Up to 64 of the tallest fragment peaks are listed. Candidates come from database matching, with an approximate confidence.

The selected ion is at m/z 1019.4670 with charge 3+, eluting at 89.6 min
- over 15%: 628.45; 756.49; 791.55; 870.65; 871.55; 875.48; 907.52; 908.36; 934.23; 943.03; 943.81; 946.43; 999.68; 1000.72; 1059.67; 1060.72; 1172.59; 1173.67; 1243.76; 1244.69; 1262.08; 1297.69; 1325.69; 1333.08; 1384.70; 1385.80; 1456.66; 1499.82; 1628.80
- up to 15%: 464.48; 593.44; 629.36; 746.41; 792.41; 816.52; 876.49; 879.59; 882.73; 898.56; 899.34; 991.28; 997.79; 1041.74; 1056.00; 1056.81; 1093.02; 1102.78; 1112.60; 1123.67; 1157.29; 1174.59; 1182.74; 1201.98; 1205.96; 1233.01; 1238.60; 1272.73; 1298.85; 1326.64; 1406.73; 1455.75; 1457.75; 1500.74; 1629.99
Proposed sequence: MKEEEVEALLAGQEDSN[Ammonia-loss]GC[Carbamidomethyl]INYEAFVK (likely) or MKEEEVEALLAGQEDSNGC[Carbamidomethyl]IN[Ammonia-loss]YEAFVK (unlikely)
Protein match: Myosin light chain 1/3, skeletal muscle isoform (Myl1, P05977); Organism: Mus musculus
Explained peaks (first sequence): {"464.48": "y4", "593.44": "y5", "756.49": "y6", "870.65": "y7", "1297.69": "y11", "1384.70": "y12", "1499.82": "y13", "1628.80": "y14", "907.52": "y16²⁺", "943.03": "y17²⁺", "999.68": "y18²⁺", "1056.00": "y19²⁺", "1205.96": "y22²⁺", "746.41": "b6", "875.48": "b7", "946.43": "b8", "1059.67": "b9", "1172.59": "b10", "1243.76": "b11", "1233.01": "b22²⁺", "1455.75": "b26²⁺", "1182.74": "y10-H2O", "1272.73": "a12", "1060.72": "b9 isotope", "1173.67": "b10 isotope", "1244.69": "b11 isotope", "1298.85": "y11 isotope", "1385.80": "y12 isotope", "1500.74": "y13 isotope", "1629.99": "y14 isotope"}

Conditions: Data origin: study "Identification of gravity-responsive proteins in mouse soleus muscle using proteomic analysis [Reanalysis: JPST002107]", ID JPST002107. organism=Mus musculus. Experimental condition: strain: C57BL/6J; material: soleus muscle; treatment: hypergravity. Cleaved with trypsin. Spectrometer: LTQ Orbitrap Elite. Fragments were measured at unit resolution, so match them within 0.5 m/z.